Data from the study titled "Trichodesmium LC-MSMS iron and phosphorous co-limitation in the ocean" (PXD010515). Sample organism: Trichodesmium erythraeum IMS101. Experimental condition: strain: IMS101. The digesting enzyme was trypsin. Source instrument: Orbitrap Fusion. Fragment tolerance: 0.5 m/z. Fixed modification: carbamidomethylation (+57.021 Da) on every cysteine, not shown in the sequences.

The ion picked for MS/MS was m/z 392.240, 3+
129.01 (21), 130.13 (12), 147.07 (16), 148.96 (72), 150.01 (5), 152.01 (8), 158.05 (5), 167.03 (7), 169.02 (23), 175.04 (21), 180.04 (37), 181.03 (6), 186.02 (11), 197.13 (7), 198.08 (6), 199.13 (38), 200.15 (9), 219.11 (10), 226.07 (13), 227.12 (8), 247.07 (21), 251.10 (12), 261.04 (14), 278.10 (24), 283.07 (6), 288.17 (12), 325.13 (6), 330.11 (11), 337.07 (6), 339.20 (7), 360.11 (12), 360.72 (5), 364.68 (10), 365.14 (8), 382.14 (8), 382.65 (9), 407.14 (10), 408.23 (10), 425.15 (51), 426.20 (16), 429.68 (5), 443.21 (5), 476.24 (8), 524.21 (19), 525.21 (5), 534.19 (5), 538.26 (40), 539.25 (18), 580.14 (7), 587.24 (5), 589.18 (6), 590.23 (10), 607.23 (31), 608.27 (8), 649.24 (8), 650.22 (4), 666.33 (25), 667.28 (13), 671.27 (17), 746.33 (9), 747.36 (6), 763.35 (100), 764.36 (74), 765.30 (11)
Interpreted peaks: 175.04 (y1); 288.17 (y2); 425.15 (y3); 538.26 (y4); 666.33 (y5); 763.35 (y6); 382.65 (y6++); 158.05 (y1-NH3); 407.14 (y3-H2O); 746.33 (y6-NH3); 199.13 (a2); 426.20 (y3 iso1); 539.25 (y4 iso1); 667.28 (y5 iso1); 747.36 (y6-NH3 iso1)
Matches:
1. LIGQPQLHLR	99%
Mods: none | Cleavages seen: 6 of 9 | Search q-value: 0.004 | From protein: Ribonuclease J (rnj, Q118P1) | Precursor neutral mass: 1173.698 Da | Stretches of unproven order: L1-Q4